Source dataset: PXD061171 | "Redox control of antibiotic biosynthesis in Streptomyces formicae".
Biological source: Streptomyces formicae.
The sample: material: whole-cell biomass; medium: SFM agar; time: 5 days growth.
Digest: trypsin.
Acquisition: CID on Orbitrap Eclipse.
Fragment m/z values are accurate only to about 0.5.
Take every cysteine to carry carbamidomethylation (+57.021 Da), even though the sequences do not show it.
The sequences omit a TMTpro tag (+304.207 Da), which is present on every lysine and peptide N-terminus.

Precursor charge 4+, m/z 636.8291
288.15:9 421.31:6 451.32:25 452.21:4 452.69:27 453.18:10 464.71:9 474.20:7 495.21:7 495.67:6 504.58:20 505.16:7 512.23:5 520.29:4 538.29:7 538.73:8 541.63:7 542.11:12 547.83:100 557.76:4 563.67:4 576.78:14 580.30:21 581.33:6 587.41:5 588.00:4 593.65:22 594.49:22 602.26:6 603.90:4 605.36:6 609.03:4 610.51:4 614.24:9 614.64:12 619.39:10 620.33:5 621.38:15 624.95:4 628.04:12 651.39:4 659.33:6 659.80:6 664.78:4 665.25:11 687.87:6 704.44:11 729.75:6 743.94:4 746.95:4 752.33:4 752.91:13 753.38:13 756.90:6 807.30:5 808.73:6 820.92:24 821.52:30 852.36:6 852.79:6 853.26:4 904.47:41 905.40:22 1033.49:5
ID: GTGIAHSIFEGHEPWFGELR, near certain
Theoretical neutral mass: 2543.2882 Da; Precursor mass error: -0.4 ppm; Intensity explained: 47%; Bond coverage: 12 of 19; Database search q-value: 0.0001; Source protein: Large ribosomal subunit assembly factor BipA (bipA, A0A291QF95); Protein positions: 479-498; Order taken from the database: G1-G3, I4-A5, H6-S7, F9-E10, G17-E18, L19-R20
Peak identities:
y2	288.15
y7++	452.69
b7++	464.71
y4	474.20
b3	520.29
b13+++	547.83
b14+++	580.30
y10++	614.24
y5	621.38
b10++	659.33
b11++	687.87
b5	704.44
y12++	752.33
b18+++	753.38
y6	807.30
b13++	820.92
y7	904.47
y7 iso1	905.40
y8	1033.49